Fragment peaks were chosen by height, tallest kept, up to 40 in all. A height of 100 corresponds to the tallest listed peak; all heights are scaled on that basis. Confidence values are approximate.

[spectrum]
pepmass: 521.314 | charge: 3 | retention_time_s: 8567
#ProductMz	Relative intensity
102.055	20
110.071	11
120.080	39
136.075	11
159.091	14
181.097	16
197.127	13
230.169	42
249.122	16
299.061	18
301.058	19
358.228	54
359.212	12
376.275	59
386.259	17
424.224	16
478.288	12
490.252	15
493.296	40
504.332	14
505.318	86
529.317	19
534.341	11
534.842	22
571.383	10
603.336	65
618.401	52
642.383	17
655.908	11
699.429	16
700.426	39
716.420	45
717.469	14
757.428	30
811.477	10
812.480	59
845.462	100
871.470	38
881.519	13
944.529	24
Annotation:
imm. E 102.055
whole tag 230.169
y7^3 358.228
b1 359.212
y1 376.275
b2 490.252
y2 505.318
b3 603.336
y3 618.401
b4 716.420
y4 717.469
b5 845.462
b6 944.529
Shortlist:
- (tmt)-EMLIEVIEK(tmt) - confident
Chemical formula: C65[13C]8H126N12[15N]2O20S; Calculated monoisotopic mass: 1560.9203 Da; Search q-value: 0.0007; Source protein: AP-3 complex subunit beta (AP3B1, A0ABI7Y2X3); Location: 186-194; Taxon: Felis catus; Measured neutral mass: 1560.920 Da; Residues the ladder does not order: none

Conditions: Source species: Felis catus. The sample: material: kidney cortex. Protease used: trypsin. The instrument was Orbitrap Fusion Lumos.